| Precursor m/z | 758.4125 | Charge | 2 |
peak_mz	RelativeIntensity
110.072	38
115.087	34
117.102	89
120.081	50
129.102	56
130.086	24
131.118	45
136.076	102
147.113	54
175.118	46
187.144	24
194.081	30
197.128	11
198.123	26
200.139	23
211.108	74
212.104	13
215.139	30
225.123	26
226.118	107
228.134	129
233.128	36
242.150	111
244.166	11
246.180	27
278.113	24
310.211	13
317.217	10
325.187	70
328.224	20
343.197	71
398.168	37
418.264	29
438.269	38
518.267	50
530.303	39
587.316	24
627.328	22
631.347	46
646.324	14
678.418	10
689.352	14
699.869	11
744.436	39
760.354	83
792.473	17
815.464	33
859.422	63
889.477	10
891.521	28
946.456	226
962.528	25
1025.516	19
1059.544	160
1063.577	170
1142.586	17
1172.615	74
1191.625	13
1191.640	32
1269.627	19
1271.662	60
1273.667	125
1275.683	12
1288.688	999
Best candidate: VQPQGDVNFLTAVK
Confidence: confident
Calculated mass: 1514.8093 Da; Mass error: +0.8 ppm; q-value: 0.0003; Protein: 26S proteasome non-ATPase regulatory subunit 4 (NEMVEDRAFT_v1g236108, A7SYY2); Protein positions: 77-90; Neutral mass: 1514.810 Da; Residues the ladder does not order: V1-Q2, G5-D6, V7-N8, F9-L10
Peak assignments: 120.081 = Imm-F, 129.102 = y1-18, 130.086 = y1-17, 147.113 = y1, 187.144 = int LT-28, 197.128 = int LT-18, 198.123 = int QP-28, 200.139 = a2, 211.108 = b2-17, 215.139 = int LT, 226.118 = int QP, 228.134 = b2, 246.180 = y2, 317.217 = y3, 325.187 = b3, 398.168 = int PQGD, 418.264 = y4, 587.316 = y11-18(2+), 678.418 = y6, 699.869 = y13-18(2+), 891.521 = y8, 1063.577 = y10, 1191.640 = y11, 1271.662 = y12-17, 1288.688 = y12

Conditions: This one is from Nematostella vectensis. For digestion, trypsin was used. Instrument for these spectra: Q Exactive. Note that fragments of known charge are reported as if singly charged.